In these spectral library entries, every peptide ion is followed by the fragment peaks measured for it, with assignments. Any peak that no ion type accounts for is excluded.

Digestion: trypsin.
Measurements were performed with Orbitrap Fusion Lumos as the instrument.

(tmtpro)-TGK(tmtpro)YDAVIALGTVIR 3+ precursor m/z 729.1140
-----
305.214 -- 20 intact tag
370.244 -- 10 y3-NH3
406.261 -- 31 b1
448.294 -- 22 b3++
529.826 -- 18 b4++
545.339 -- 24 y5
587.340 -- 100 b5++
622.859 -- 62 b6++
672.391 -- 79 b7++
723.436 -- 26 p-NH3+++
764.453 -- 59 b9++
842.543 -- 48 y8
890.533 -- 11 y14++
891.028 -- 29 b12-H2O++
1127.669 -- 18 y11
1290.737 -- 17 y12
1291.738 -- 20 y12 isotope
-----
Estimated confidence: 99%

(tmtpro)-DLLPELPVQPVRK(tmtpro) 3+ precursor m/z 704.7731
-----
305.213 -- 22 intact tag
325.186 -- 14 internal PVQ
340.185 -- 15 internal LPE
420.242 -- 51 b1
451.320 -- 29 y1
533.324 -- 51 b2
564.363 -- 18 y7++
618.413 -- 15 a3
620.907 -- 28 y8++
646.410 -- 100 b3
733.953 -- 63 y10++
734.454 -- 65 y10++ isotope
786.518 -- 26 y4-NH3
790.495 -- 16 y11++
803.544 -- 12 y4
847.036 -- 14 y12++
847.537 -- 17 y12++ isotope
872.503 -- 34 b5
985.587 -- 23 b6
1127.720 -- 47 y7
1240.804 -- 9 y8
1466.898 -- 83 y10
-----
Estimated confidence: 99%

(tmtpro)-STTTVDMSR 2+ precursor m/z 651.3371
-----
175.119 -- 16 y1
245.124 -- 9 y2-NH3
262.150 -- 4 y2
305.214 -- 4 intact tag
375.179 -- 3 y3-H2O
376.164 -- 5 y3-NH3
392.247 -- 7 b1
393.191 -- 100 y3
491.192 -- 5 y4-NH3
493.294 -- 5 b2
508.217 -- 7 y4
576.329 -- 3 b3-H2O
594.342 -- 10 b3
607.283 -- 3 y5
642.333 -- 14 p-H2O++
677.378 -- 7 b4-H2O
695.389 -- 15 b4
708.333 -- 4 y6
766.465 -- 2 a5
776.447 -- 3 b5-H2O
794.460 -- 6 b5
809.382 -- 6 y7
909.484 -- 50 b6
1040.526 -- 4 b7
-----
Estimated confidence: 99%

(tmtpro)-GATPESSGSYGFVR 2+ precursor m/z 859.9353
-----
257.160 -- 13 y2-NH3
274.186 -- 6 y2
305.214 -- 15 intact tag
362.235 -- 34 b1
404.227 -- 8 y3-NH3
405.277 -- 20 a2
433.272 -- 62 b2
461.249 -- 6 y4-NH3
478.277 -- 11 y4
506.325 -- 23 a3
516.309 -- 6 b3-H2O
534.320 -- 100 b3
641.341 -- 7 y5
728.369 -- 7 y6
732.416 -- 6 a5
760.415 -- 28 b5
785.395 -- 10 y7
847.446 -- 11 b6
872.426 -- 9 y8
959.455 -- 46 y9
960.457 -- 56 y9 isotope
991.498 -- 6 b8
1060.519 -- 8 b9-H2O
1078.529 -- 12 b9
1088.497 -- 6 y10
1168.532 -- 10 y11-NH3
1169.531 -- 11 y11-NH3 isotope
1185.552 -- 57 y11
1286.604 -- 13 y12
1298.617 -- 10 b11
1299.622 -- 13 b11 isotope
1357.633 -- 6 y13
1445.677 -- 6 b12
-----
Estimated confidence: 99%